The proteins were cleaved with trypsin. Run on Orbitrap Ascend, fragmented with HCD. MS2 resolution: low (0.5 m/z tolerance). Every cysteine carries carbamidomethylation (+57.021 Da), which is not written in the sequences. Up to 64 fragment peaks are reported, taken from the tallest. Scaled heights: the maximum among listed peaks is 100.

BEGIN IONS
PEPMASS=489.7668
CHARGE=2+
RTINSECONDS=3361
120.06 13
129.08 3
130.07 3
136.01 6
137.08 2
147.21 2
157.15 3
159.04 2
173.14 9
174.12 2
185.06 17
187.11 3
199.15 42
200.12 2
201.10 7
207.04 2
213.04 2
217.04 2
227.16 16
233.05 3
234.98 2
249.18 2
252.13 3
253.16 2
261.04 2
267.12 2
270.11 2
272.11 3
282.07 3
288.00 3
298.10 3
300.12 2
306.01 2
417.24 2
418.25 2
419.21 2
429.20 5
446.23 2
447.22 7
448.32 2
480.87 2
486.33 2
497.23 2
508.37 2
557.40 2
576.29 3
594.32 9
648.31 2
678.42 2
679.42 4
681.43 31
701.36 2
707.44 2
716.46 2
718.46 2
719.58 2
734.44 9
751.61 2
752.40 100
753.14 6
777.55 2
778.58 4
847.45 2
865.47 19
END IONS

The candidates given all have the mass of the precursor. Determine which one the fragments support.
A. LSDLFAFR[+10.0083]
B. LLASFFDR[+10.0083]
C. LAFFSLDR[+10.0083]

Answer: B

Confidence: near certain, 99%
Explained peaks:
  752.40 y6
  199.15 a2
  681.43 y5
  865.47 y7
  185.06 y1
  227.16 b2
  120.06 immonium F
  734.44 y6-H2O
  594.32 y4
  447.22 y3
  429.20 y3-H2O
  679.42 b6
  576.29 y4-H2O
  300.12 y2
  847.45 y7-H2O
  480.87 parent-H2O(2+)
  448.32 y3 M+1